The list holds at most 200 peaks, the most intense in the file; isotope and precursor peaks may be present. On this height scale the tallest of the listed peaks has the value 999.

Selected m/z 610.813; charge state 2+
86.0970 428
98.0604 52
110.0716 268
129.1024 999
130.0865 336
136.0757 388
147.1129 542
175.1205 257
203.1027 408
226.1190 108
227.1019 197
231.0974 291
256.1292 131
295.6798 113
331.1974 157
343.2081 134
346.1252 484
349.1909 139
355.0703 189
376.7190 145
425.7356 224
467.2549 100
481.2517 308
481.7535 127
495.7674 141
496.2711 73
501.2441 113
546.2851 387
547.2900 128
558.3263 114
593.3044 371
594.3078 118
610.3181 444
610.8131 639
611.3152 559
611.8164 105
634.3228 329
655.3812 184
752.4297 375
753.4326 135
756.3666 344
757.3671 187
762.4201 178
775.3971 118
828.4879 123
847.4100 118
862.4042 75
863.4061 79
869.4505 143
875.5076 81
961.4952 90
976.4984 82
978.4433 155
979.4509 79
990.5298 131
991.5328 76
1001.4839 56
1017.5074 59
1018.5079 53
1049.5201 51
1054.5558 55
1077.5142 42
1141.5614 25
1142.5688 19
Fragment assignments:
mz,ion
147.1129,y1
349.1909,y3
634.3228,y6
762.4201,y7
875.5076,y8
990.5298,y9
495.7674,y9++
231.0974,b2
346.1252,b3
129.1024,y1-H2O
130.0865,y1-NH3
203.1027,a2
610.8131,prec++
86.0970,imm. L/I
496.2711,y9++ iso1
611.3152,prec++ iso1
611.8164,prec++ iso2
991.5328,y9 iso1
Putative peptide: TEDLKGIDCVK
Certainty: near certain, 99%
Also possible: nothing close
Mods: none
Molecular formula: C51H89N13O19S
Calculated mass: 1219.6118 Da
Bonds covered: 6 of 10
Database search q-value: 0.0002
Protein: Zinc finger RNA-binding protein (Zfr, O88532)
Protein's organism: Mus musculus
Neutral mass: 1219.611 Da
Residues the ladder does not order: T1-E2, G6-D8, C9-V10
Apparently also in the isolation window: HRGPGLASGQLYSYPAR/3 at m/z 610.65, with y1 175.1205, y3 343.2081, y5 593.3044, y6 756.3666, y7 869.4505, b10 961.4952, y10 1141.5614

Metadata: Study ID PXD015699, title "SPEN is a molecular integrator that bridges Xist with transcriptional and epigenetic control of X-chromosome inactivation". Taxonomy: Mus musculus. Conditions of this sample: material: nuclear extract; extract: GFP-trap immunoprecipitate. Protease for the digest: trypsin. How were the spectra acquired? On Q Exactive HF-X, using HCD.